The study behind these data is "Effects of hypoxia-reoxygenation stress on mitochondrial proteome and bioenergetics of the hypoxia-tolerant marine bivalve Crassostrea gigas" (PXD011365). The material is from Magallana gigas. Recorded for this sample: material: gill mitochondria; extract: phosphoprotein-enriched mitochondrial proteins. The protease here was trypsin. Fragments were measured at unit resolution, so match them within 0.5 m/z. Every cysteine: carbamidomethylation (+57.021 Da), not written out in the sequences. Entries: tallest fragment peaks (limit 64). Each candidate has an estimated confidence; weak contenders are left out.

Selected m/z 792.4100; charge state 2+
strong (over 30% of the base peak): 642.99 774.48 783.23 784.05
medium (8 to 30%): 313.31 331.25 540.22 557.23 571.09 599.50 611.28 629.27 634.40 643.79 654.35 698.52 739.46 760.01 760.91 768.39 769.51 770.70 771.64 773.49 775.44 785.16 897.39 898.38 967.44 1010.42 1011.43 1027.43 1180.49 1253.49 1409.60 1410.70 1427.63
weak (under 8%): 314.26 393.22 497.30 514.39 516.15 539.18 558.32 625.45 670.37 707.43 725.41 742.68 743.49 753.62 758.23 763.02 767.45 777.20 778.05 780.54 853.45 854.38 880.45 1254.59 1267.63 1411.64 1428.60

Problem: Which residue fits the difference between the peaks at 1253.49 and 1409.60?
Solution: Difference 156.11, in line with arginine (R) (residue mass 156.10).

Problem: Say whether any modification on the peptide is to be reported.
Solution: No, none.

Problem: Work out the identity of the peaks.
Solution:
331.25 y2+
514.39 y8++
540.22 y4-NH3+ or b6-NH3+
557.23 b6+ or y4+
599.50 y10++
642.99 y11++
670.37 b7+
698.52 y12-H2O++
707.43 y12++
767.45 y6-H2O+
768.39 y6-NH3+
769.51 y6-NH3+ 13C
783.23 precursor-H2O++
897.39 y7-NH3+
898.38 y7-NH3+ 13C
1010.42 b10-NH3+ or y8-NH3+
1027.43 y8+ or b10+
1180.49 y10-NH3+
1253.49 b12+
1254.59 b12+ 13C
1267.63 y11-NH3+
1409.60 b13+
1410.70 b13+ 13C

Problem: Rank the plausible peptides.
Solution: VAESGILENNPERR
Chance of being right: 0.99
Not ruled out: none